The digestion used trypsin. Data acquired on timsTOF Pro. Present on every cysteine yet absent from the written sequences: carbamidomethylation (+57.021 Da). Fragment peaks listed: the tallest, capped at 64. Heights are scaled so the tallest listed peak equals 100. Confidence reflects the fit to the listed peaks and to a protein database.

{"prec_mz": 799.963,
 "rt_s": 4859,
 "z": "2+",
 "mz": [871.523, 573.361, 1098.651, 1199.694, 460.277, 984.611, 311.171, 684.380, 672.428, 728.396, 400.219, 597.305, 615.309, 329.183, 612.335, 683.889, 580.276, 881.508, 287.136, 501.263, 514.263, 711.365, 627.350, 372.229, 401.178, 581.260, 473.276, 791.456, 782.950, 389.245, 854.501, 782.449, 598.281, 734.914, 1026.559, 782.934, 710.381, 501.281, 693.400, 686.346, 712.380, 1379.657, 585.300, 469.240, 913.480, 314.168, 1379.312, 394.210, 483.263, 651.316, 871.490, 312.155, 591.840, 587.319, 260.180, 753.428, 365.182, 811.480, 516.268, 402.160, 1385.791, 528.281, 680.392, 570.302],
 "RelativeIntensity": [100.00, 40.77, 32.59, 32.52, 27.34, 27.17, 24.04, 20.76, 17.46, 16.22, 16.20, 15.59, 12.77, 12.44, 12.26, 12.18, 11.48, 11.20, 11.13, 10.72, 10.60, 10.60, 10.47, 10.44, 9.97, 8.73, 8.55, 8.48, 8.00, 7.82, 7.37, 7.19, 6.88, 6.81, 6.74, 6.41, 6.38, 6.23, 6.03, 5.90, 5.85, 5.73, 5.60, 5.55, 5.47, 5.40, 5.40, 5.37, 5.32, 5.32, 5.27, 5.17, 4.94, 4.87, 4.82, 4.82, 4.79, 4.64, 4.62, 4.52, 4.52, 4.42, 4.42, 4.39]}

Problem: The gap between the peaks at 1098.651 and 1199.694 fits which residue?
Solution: A gap of 101.043 fits threonine (T), residue mass 101.048.

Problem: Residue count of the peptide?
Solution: 15 residues in total.

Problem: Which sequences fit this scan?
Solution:
1. LTNATNIAQVLAELK 0.99

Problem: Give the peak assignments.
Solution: 287.136 = internal-TNA | 311.171 = b3-H2O | 312.155 = b3-NH3 | 329.183 = b3 | 389.245 = y3 | 400.219 = b4 | 401.178 = internal-NATN | 460.277 = y4 | 501.263 = b5 | 573.361 = y5 | 587.319 = a6 | 591.840 = y11-NH3++ | 597.305 = b6-H2O | 598.281 = b6-NH3 | 615.309 = b6 | 627.350 = y12-NH3++ | 672.428 = y6 | 683.889 = y13-H2O++ | 684.380 = y13-NH3++ | 710.381 = b7-H2O | 711.365 = b7-NH3 | 728.396 = b7 | 791.456 = prec-NH3++ | 854.501 = y8-NH3 | 871.523 = y8 | 984.611 = y9 | 1026.559 = b10 | 1098.651 = y10 | 1199.694 = y11

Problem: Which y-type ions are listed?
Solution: y3, y4, y5, y6, y8, y9, y10 and y11.

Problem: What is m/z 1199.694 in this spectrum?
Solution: The peak at m/z 1199.694 belongs to y11, i.e. the last 11 residues (TNIAQVLAELK), charge 1+.

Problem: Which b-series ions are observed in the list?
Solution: b3, b4, b5, b6, b7 and b10.